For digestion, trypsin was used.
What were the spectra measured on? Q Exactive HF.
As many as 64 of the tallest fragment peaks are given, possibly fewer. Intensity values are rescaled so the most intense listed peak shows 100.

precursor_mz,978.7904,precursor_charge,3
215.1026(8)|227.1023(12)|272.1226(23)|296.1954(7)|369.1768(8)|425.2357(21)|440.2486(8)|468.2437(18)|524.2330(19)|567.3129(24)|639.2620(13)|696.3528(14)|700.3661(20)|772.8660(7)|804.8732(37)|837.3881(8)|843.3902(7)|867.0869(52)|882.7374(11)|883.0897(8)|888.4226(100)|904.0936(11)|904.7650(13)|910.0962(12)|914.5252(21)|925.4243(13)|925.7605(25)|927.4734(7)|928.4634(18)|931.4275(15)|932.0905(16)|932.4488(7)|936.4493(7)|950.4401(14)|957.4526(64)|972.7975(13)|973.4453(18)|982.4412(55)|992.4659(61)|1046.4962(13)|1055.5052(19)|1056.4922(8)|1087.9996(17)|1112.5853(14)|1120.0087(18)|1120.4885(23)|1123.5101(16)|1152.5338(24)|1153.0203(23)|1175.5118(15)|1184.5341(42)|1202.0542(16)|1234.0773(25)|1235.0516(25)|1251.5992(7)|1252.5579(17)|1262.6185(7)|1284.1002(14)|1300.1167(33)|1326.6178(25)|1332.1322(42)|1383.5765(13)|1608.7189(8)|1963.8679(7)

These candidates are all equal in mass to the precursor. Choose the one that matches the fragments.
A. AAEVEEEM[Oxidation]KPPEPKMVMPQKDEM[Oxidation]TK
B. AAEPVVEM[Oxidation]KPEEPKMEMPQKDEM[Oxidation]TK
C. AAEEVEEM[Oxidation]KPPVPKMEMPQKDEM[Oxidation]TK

B - AAEPVVEM[Oxidation]KPEEPKMEMPQKDEM[Oxidation]TK.

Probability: 99%
Fragment annotation: 888.4226 = y22^3 | 957.4526 = prec-CH4SO^3 | 992.4659 = y8 | 982.4412 = y16^2 | 1332.1322 = y22^2 | 1184.5341 = y19^2 | 804.8732 = y13^2 | 1300.1167 = y22-CH4SO^2 | 1326.6178 = b12 | 1234.0773 = y20^2 | 567.3129 = b6 | 1152.5338 = y19-CH4SO^2 | 272.1226 = b3 | 425.2357 = EPVV internal | 700.3661 = PVVEM[Oxidation]K internal | 524.2330 = y4 | 468.2437 = b5 | 1120.0087 = y18^2 | 973.4453 = y16-H2O^2 | 1252.5579 = y10 | 1202.0542 = y20-CH4SO^2 | 1123.5101 = y9 | 931.4275 = y23^3 | 1175.5118 = y19-H2O^2 | 950.4401 = y16-CH4SO^2 | 696.3528 = b7 | 1383.5765 = y11 | 639.2620 = y5 | 972.7975 = prec-H2O^3 | 1046.4962 = y17^2 | 227.1023 = EP internal | 369.1768 = b4 | 440.2486 = a5 | 1608.7189 = y13 | 296.1954 = PVV internal | 843.3902 = b8 | 1963.8679 = y16 | 1262.6185 = b12-CH4SO